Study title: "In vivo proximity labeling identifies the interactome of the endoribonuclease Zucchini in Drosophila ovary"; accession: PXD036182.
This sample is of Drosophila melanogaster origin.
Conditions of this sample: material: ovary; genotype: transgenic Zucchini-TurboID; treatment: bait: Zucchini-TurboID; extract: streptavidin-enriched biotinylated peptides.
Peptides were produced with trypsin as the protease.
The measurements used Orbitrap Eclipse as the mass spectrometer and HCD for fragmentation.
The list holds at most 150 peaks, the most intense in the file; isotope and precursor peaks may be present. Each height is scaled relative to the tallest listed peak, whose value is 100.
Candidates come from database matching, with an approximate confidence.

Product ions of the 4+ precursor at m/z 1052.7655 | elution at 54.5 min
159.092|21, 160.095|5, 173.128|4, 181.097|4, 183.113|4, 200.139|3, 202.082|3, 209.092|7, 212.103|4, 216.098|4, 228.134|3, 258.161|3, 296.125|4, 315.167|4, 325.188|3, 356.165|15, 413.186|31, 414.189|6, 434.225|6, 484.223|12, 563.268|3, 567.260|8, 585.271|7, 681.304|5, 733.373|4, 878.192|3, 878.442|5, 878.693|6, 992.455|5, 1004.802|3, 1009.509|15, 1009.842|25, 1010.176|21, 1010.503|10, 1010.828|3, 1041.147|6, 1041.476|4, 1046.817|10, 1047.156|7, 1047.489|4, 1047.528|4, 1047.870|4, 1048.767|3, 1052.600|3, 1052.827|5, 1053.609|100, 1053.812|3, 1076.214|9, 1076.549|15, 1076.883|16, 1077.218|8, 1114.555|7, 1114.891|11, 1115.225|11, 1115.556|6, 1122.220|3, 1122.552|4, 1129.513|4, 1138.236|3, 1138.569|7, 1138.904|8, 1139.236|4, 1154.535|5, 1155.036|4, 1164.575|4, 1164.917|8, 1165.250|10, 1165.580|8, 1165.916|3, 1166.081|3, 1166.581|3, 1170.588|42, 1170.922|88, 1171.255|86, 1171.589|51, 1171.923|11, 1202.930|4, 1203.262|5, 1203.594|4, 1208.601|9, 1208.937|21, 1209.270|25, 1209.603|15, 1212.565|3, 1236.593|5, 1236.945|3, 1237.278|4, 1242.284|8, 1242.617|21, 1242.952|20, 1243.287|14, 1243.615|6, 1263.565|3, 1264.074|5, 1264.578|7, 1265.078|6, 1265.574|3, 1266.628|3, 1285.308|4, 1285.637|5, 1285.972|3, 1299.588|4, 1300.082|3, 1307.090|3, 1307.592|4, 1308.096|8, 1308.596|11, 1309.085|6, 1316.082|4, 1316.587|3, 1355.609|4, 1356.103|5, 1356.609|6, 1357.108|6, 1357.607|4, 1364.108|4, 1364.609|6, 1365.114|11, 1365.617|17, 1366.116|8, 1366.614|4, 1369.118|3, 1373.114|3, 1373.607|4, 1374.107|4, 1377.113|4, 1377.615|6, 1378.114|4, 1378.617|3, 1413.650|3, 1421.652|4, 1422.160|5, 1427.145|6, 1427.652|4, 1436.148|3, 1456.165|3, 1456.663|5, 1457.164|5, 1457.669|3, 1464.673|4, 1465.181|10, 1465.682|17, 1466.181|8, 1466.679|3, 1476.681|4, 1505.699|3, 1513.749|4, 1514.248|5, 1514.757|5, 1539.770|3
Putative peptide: (pyro)-QMLGATNPADSLPGTIRGDFC(cam)IQVGRNIIHGSDAVESAEK
Certainty: very likely
Mods: cyclisation to pyroglutamate on the N-terminus and carbamidomethylation on C21
Molecular formula: C178H287N53O61S2
Calculated mass: 4207.0426 Da
Explained intensity: 54%
Bonds covered: 14 of 39
From protein: Nucleoside diphosphate kinase (awd, P08879)
Residues: 90-129
Stretches of unproven order: Q1-L3, S11-L12, P13-I29, G31-D33, A34-V35, S37-K40
Fragment matches:
200.139,int QV-CO
212.103,int NP
216.098,int TN
228.134,int QV
356.165,b3
413.186,b4
414.189,b4 13C
434.225,y4
484.223,b5
563.268,y5
567.260,b6-H2O
585.271,b6
681.304,b7-H2O
733.373,y7
992.455,y10
1009.509,y28+++
1009.842,y28+++ 13C
1010.176,y28+++ 13C2
1010.503,y28+++ 13C3
1076.214,y30+++
1076.549,y30+++ 13C
1076.883,y30+++ 13C2
1077.218,y30+++ 13C3
1114.555,y31+++
1114.891,y31+++ 13C
1115.225,y31+++ 13C2
1115.556,y31+++ 13C3
1129.513,y11
1138.236,y32+++
1138.569,y32+++ 13C
1138.904,y32+++ 13C2
1139.236,y32+++ 13C3
1170.588,y33+++
1170.922,y33+++ 13C
1171.255,y33+++ 13C2
1171.589,y33+++ 13C3
1208.601,y34+++
1208.937,y34+++ 13C
1209.270,y34+++ 13C2
1209.603,y34+++ 13C3
1242.284,y35+++
1242.617,y35+++ 13C
1242.952,y35+++ 13C2
1243.287,y35+++ 13C3
1513.749,y28++
1514.248,y28++ 13C
1514.757,y28++ 13C2